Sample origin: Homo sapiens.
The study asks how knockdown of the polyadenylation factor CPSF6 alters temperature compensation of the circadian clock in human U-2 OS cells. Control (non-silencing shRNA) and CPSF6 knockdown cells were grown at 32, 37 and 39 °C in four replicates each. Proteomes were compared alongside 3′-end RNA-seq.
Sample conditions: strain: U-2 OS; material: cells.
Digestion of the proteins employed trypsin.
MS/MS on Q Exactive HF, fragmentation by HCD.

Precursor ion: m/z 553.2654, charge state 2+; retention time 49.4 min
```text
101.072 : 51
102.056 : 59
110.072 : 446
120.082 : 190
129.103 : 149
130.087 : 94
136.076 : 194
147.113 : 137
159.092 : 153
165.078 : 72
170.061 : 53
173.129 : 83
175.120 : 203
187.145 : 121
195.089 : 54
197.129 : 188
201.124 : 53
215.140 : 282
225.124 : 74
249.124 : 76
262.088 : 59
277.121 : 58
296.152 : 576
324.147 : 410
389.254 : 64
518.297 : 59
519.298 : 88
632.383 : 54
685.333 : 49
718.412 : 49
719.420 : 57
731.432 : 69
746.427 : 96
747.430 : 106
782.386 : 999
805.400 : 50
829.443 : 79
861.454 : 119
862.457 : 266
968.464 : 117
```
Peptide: HWPYAFER (confidence 0.98)
Elemental formula: C54H68N14O12
Precursor error: +1.9 ppm
Share of listed intensity explained: 57%
Bond coverage: 4 of 7
Species: Homo sapiens
Residues the ladder does not order: Y4-E7
Fragment ions: y6 (782.386); a2 (296.152); immonium H (110.072); b2 (324.147); y1 (175.120); immonium Y (136.076); immonium F (120.082); immonium W (159.092); y7 (968.464); FE-CO internal (249.124); immonium E (102.056); FE internal (277.121); y5 (685.333)